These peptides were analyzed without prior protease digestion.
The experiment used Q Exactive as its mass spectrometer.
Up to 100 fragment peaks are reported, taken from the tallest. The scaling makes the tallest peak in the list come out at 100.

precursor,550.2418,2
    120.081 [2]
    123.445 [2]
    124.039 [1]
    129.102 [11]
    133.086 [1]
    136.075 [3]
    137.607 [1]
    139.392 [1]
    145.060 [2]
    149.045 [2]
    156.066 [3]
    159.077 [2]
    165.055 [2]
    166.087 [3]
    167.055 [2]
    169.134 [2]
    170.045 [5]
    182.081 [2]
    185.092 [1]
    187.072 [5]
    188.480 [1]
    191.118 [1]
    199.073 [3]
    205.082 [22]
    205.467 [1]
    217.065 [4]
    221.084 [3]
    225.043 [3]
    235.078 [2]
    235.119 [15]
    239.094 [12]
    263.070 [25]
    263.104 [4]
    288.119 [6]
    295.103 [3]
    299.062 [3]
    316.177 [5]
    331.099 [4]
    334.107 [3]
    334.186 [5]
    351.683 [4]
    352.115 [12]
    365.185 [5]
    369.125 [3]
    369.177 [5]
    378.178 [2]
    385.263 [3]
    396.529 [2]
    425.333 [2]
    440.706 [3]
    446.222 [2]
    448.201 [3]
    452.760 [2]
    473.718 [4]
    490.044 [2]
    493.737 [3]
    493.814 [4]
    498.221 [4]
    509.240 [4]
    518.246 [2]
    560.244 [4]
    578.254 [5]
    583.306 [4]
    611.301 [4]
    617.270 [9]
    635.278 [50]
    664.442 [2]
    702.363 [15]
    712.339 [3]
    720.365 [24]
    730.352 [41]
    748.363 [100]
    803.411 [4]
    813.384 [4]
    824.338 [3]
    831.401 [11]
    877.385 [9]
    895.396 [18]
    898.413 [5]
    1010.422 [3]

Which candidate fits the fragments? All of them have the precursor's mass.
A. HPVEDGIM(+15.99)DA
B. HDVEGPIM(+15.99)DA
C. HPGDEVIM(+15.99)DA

A, sequence HPVEDGIM(+15.99)DA. Count of matched b and y ions: 10 for A, 7 for B and 8 for C.

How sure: confident, 99%
Fragment ions:
mz,ion
205.08,y2
352.12,y3
235.12,b2
334.19,b3
578.25,b5
635.28,b6
748.36,b7
895.40,b8
448.20,b8 2+
1010.42,b9
187.07,y2-H2O
288.12,y3-CH4SO
334.11,y3-H2O
898.41,y9-CH4SO
316.18,b3-H2O
560.24,b5-H2O
617.27,b6-H2O
730.35,b7-H2O
831.40,b8-CH4SO
877.39,b8-H2O
720.37,a7
263.07,internal M(+15.99)D
498.22,internal PVEDG
611.30,internal PVEDGI